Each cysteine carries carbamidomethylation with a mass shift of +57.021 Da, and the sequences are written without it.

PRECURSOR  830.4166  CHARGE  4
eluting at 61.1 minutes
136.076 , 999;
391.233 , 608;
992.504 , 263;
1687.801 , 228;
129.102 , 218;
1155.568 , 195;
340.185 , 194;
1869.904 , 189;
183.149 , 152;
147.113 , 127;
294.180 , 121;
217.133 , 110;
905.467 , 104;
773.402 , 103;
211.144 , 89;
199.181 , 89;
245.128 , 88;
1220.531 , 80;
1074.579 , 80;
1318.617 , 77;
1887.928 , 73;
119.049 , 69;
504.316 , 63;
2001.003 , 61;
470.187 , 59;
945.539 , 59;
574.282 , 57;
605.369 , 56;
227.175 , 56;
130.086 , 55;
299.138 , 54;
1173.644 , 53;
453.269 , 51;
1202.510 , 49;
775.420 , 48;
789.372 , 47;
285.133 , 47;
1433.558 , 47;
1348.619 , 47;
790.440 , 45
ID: KTDASASQTNSEKPIEISLYYSDNATLPFK
How sure: 0.99
Monoisotopic mass: 3317.6303 Da; Mass error: +2.1 ppm; Intensity explained: 85%; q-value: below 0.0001; Residues the ladder does not order: K1-A6, S7-Q8, T9-E12, P14-E16, I17-S18, N24-A25
What each peak is:
147.113,y1 +K
294.180,y2 +F
391.233,y3 +P
504.316,y4 +L
605.369,y5 +T
790.440,y7 +NA
905.467,y8 +D
992.504,y9 +S
1155.568,y10 +Y
1318.617,y11 +Y
574.282,b6
789.372,b8 +SQ
1220.531,b12
1348.619,b13 +K
1687.801,b16 +PIE
1887.928,b18 +IS
2001.003,b19 +L
129.102,y1-H2O
130.086,y1-NH3
1202.510,b12-H2O
1869.904,b18-H2O
183.149,int. PI-CO
211.144,int. PI
217.133,int. PF-CO
245.128,int. PF
340.185,int. PIE
453.269,int. PIEI
136.076,imm Y

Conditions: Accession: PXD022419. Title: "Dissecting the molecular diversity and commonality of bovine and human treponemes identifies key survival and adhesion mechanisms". Conditions of this sample: material: cell pellet. Protease used: trypsin. Spectrometer: Q Exactive.